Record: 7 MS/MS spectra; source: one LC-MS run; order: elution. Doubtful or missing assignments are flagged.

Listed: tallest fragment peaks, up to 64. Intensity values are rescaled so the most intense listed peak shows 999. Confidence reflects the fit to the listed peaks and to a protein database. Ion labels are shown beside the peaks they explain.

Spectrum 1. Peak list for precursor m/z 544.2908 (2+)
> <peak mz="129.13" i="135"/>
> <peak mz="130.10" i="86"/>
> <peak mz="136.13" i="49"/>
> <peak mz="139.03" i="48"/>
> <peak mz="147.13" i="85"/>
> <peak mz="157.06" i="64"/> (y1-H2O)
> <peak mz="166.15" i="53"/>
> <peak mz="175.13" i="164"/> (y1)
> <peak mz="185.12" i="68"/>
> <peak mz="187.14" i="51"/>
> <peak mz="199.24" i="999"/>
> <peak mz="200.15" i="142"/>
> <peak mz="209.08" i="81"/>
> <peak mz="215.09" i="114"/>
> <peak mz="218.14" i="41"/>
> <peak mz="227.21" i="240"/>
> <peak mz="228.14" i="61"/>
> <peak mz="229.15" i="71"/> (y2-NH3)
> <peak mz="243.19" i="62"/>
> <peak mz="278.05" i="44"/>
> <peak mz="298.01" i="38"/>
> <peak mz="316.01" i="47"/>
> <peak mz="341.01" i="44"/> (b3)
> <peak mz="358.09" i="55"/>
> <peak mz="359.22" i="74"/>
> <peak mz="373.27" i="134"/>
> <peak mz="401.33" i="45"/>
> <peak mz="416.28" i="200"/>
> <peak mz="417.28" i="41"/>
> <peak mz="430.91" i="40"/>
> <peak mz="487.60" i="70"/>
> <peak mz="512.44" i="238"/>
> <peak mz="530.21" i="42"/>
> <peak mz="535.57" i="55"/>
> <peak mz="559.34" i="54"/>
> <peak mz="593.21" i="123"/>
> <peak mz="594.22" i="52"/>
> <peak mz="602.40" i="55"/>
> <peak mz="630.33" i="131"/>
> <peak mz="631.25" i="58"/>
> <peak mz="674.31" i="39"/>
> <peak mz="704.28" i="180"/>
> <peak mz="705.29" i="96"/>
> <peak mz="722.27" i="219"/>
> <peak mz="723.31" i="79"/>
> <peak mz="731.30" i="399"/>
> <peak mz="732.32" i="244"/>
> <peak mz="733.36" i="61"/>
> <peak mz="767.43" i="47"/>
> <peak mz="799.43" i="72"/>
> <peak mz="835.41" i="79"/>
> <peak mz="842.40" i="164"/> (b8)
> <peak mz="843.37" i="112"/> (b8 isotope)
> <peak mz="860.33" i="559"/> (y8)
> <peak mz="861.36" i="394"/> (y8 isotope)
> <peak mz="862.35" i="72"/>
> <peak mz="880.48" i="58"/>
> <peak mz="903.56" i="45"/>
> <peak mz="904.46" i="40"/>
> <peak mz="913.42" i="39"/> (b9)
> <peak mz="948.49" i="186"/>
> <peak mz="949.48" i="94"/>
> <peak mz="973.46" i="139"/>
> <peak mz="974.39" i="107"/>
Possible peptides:
1. VQLSADEVAR 45%
2. IAAQATVEER 5%
More than one peptide fits the precursor and some of the fragments.

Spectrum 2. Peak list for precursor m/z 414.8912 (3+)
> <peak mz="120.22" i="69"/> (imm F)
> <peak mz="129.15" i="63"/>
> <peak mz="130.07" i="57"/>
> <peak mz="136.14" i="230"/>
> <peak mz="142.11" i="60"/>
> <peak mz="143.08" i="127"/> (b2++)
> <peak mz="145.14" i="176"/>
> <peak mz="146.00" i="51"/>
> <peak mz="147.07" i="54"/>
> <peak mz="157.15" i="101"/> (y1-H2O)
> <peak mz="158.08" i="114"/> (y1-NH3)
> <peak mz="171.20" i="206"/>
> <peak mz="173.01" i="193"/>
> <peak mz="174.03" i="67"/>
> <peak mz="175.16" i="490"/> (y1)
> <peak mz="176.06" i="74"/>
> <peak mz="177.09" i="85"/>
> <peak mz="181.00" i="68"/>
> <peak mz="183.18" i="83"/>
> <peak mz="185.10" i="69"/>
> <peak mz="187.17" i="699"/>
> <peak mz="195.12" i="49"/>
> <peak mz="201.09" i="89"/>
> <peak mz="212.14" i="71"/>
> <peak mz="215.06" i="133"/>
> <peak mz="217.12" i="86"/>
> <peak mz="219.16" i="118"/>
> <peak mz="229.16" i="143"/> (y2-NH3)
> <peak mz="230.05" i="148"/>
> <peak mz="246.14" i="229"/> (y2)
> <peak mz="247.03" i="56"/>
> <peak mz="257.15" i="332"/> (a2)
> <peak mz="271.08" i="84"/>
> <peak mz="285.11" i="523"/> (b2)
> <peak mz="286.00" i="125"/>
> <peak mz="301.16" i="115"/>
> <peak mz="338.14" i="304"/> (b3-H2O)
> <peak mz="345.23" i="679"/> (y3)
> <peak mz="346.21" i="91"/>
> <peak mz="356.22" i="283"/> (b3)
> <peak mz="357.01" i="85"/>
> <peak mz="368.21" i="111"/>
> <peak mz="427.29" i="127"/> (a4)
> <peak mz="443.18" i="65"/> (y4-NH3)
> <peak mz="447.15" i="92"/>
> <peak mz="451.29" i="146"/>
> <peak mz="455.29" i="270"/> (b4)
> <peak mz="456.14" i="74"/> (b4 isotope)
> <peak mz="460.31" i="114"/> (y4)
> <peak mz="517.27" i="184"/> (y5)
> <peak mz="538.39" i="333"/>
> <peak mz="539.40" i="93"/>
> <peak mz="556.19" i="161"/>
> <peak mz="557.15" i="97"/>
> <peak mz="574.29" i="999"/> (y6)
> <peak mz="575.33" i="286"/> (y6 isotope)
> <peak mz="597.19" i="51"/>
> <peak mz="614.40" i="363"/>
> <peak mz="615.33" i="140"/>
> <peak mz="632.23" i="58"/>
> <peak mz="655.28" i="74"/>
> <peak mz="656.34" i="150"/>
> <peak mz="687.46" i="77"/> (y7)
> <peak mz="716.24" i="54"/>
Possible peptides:
1. HFAVTLGGDVAR 99%

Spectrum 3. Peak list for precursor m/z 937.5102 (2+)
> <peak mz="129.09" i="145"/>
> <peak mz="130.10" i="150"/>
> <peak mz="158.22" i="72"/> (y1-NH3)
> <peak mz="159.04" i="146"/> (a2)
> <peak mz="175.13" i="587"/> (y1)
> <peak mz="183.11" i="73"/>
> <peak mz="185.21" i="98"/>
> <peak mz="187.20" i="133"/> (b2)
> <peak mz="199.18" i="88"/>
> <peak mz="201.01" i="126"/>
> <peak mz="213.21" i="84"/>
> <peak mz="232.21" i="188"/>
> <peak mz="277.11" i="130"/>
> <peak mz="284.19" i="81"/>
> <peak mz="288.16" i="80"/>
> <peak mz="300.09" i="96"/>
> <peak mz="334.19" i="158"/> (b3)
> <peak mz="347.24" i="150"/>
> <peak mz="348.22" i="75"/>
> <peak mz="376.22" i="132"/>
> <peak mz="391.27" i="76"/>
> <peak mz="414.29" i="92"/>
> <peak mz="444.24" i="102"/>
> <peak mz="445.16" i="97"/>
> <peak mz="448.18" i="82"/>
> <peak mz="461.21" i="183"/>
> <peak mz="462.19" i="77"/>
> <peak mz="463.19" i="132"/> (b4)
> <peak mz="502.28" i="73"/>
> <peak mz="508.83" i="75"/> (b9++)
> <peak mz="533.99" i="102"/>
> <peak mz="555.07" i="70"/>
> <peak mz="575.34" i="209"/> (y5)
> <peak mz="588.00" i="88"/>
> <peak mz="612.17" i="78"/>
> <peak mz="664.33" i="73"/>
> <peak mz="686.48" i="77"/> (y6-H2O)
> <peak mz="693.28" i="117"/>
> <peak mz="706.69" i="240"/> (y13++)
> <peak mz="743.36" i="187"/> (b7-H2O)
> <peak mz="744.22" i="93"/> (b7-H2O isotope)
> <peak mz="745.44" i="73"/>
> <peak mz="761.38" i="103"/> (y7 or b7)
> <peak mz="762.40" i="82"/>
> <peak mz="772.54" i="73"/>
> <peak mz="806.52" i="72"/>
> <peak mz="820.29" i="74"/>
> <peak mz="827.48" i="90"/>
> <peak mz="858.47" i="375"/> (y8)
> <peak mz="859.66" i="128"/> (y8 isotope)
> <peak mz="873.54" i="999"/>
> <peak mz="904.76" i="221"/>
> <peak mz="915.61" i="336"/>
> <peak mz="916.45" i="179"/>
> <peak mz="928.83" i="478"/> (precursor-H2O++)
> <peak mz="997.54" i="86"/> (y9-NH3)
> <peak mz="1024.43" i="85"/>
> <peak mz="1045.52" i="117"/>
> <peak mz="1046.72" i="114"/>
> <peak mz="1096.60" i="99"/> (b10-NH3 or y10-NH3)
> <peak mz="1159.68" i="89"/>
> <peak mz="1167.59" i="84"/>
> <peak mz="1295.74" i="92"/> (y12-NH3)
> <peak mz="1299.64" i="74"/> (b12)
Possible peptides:
1. SVFEVQAVRPGETVTVR 90%

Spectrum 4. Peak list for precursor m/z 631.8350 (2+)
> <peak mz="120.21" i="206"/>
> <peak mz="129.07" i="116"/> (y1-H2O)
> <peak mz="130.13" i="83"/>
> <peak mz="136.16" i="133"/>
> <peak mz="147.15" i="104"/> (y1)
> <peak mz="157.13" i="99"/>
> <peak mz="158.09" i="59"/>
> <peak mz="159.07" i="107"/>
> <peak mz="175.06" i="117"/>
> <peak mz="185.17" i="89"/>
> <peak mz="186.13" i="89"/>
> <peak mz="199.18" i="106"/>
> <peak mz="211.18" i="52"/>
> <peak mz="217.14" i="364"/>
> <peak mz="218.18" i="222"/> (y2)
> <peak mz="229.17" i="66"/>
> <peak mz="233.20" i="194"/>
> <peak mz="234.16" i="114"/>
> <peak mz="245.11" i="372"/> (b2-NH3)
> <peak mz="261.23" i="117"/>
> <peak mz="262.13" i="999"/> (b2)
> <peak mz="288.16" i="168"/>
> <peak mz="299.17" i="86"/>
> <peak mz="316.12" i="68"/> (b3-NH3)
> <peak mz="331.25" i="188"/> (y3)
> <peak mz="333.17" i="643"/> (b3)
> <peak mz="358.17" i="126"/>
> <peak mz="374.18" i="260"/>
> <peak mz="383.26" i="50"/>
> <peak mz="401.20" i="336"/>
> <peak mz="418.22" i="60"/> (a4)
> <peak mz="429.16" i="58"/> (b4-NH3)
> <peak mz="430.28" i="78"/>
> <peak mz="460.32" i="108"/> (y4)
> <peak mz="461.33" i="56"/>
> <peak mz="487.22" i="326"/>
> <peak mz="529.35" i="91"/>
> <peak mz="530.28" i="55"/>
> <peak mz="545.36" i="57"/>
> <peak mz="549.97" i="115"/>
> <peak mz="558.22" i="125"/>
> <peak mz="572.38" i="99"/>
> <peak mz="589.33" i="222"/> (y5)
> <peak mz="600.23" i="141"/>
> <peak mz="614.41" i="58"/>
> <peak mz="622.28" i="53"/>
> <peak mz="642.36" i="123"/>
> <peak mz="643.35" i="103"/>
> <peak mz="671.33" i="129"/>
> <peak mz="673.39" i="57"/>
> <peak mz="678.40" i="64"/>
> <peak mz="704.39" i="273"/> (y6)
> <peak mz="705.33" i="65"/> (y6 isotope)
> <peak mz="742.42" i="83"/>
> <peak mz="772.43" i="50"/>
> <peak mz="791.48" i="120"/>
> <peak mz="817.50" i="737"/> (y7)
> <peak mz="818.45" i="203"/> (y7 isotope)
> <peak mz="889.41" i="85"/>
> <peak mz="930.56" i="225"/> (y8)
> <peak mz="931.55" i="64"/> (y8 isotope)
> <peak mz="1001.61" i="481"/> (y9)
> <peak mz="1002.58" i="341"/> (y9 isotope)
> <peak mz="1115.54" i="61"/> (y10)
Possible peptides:
1. FNAIIDEEIAK 99%

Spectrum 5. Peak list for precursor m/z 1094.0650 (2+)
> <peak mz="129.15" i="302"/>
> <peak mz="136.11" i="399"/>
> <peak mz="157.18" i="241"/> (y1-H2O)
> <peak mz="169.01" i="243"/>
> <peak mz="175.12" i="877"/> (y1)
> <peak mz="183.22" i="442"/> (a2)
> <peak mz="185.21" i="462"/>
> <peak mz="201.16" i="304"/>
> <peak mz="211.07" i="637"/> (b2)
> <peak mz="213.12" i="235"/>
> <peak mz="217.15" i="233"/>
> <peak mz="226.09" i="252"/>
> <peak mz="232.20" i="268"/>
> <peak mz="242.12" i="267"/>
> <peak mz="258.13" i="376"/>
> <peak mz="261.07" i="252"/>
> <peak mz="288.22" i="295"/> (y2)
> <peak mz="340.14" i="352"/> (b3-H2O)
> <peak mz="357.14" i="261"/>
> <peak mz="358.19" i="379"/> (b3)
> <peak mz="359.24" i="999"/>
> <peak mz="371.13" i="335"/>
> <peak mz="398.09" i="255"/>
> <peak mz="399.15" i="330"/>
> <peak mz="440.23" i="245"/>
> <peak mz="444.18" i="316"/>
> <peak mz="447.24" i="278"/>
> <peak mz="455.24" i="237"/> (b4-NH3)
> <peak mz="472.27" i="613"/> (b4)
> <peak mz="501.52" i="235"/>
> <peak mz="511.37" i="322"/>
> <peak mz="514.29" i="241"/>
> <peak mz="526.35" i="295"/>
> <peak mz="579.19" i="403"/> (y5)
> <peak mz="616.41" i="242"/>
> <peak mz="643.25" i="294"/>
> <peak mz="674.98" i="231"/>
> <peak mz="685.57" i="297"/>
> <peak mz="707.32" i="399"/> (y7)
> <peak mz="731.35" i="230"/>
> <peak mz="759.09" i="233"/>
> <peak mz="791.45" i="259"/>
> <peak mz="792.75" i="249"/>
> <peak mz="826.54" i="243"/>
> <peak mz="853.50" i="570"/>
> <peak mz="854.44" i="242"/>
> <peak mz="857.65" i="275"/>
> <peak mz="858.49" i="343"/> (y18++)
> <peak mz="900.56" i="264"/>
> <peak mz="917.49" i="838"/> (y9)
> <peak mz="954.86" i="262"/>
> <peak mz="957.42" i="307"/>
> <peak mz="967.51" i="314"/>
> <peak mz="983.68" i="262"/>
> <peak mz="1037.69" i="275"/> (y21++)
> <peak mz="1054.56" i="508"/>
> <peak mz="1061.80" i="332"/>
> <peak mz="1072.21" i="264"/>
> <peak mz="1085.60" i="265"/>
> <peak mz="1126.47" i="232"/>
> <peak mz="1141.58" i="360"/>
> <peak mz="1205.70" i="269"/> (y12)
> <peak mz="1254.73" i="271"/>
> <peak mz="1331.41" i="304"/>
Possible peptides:
1. IPFNPSGGVLSSNPIGASGM[Oxidation]IR 90%

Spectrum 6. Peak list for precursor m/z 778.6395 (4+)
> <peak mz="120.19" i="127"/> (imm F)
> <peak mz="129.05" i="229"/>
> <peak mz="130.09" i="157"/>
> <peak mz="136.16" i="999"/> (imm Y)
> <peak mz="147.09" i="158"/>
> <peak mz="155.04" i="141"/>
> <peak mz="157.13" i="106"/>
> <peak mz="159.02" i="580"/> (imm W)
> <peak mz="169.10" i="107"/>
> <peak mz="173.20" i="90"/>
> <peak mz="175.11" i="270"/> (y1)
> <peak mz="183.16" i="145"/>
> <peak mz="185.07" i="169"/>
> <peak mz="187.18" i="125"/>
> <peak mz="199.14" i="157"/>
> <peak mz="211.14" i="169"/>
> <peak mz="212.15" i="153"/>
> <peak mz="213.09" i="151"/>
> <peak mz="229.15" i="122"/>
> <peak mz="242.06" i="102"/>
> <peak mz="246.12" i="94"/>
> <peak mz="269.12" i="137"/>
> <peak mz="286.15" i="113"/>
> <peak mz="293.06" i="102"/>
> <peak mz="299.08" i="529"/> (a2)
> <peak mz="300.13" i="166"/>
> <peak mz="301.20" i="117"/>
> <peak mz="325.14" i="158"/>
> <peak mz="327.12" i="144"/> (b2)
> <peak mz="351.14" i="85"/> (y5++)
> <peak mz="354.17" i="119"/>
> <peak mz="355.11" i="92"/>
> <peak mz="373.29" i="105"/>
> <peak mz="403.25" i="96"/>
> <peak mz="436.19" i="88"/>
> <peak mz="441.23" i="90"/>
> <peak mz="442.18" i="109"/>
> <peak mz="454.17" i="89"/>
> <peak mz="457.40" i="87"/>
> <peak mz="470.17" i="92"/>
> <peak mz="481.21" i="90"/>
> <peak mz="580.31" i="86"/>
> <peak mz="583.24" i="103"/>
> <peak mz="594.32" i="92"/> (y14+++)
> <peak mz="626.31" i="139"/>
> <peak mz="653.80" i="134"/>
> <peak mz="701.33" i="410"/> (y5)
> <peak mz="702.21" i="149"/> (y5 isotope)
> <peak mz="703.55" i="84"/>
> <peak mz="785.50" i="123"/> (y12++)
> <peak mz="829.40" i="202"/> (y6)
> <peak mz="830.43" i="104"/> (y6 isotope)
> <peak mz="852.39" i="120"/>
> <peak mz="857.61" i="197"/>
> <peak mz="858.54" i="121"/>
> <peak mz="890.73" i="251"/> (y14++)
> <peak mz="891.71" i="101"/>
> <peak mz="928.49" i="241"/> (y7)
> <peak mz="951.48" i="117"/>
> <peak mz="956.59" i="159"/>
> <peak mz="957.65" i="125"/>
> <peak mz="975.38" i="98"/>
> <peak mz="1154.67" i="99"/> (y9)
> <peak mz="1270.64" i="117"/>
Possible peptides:
1. YYEGFSNATLWPLYHDLIVKPEYHR 90%

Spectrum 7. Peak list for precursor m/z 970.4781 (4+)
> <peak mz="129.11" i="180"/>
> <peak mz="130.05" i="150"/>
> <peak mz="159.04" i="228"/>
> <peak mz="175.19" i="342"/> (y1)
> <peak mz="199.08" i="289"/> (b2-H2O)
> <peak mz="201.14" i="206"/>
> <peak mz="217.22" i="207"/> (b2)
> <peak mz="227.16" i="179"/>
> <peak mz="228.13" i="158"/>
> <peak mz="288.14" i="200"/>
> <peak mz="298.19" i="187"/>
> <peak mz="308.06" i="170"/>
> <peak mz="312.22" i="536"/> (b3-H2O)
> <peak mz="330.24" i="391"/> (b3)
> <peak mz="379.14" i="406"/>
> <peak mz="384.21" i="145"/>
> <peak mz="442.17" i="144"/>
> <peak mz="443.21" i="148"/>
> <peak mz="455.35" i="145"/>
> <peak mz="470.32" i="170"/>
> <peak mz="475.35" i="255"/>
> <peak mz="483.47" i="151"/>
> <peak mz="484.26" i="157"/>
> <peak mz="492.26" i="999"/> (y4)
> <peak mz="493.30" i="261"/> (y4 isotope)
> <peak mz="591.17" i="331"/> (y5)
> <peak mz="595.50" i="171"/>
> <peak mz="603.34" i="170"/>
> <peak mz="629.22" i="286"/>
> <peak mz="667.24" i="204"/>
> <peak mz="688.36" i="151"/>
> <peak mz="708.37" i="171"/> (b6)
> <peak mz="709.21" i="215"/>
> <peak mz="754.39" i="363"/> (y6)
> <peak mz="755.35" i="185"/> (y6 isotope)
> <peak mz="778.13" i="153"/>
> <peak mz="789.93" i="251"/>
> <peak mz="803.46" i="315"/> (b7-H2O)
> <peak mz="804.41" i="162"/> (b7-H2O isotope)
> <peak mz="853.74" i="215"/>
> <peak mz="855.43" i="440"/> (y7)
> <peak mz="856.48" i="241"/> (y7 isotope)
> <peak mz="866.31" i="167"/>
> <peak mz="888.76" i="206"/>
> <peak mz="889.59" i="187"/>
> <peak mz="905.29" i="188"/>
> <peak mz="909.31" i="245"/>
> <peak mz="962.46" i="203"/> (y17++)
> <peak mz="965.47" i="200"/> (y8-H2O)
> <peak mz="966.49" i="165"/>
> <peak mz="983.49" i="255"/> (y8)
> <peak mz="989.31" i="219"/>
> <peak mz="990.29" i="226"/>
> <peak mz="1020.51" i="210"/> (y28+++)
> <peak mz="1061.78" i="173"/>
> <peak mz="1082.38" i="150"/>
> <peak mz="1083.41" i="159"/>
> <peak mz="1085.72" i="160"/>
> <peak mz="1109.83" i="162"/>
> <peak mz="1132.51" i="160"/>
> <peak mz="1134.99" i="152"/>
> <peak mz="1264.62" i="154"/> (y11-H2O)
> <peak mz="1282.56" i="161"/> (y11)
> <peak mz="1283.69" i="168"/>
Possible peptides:
1. DTIFC[Carbamidomethyl]AIPEGADHDAITQSIKDVVAEVQTYVPGYR 90%

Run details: Origin (species): Mycolicibacterium smegmatis. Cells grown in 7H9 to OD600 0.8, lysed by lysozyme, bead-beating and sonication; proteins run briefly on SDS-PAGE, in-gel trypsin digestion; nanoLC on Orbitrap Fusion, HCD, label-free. Sample details: material: whole cells; medium: Middlebrook 7H9; time: mid-exponential phase (OD600 0.8); genotype: nagA deletion mutant. Enzymatic digestion was performed using trypsin. Instrument = Orbitrap Fusion. MS2 resolution: low (0.5 m/z tolerance).